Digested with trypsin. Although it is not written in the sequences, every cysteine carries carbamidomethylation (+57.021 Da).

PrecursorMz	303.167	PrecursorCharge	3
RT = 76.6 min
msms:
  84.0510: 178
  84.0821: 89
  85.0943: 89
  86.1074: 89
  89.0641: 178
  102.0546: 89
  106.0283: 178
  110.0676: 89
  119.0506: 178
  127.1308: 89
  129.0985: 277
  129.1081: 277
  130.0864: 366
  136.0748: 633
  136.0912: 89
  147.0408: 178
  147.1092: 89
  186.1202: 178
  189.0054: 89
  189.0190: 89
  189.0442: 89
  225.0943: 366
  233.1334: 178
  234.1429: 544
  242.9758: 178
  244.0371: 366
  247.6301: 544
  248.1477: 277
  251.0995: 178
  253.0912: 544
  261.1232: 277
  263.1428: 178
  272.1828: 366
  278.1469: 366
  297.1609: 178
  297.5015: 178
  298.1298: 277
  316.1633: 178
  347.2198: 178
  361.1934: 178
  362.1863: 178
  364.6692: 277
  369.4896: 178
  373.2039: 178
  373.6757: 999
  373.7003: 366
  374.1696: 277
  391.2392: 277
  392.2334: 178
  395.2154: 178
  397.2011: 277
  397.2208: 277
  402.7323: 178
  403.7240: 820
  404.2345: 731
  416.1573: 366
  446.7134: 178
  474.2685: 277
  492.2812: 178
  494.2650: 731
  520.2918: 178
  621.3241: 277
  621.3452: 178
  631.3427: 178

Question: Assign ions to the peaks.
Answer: y7^2+ = 403.7240; y1-NH3 = 130.0864; y2 = 278.1469; y1-H2O = 129.0985; y2-NH3 = 261.1232; y3 = 391.2392; y5 = 621.3241; precursor-H2O^3+ = 297.1609; precursor-NH3^3+ = 297.5015; y7-NH3^2+ = 395.2154; y4 = 520.2918; immonium K-NH3 = 84.0821; immonium E = 102.0546; y1 = 147.1092

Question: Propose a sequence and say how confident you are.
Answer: TGKTELMK
Certainty: 99%

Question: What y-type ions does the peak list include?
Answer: y1, y2, y3, y4, y5 and y7.

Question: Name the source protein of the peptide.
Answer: Transcription termination factor Rho (rho, P56466, Helicobacter pylori), residues 201 to 208.

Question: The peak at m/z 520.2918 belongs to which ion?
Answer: Ion: y4. m/z: 520.2918. Corresponds to the last 4 residues (ELMK), charge 1+.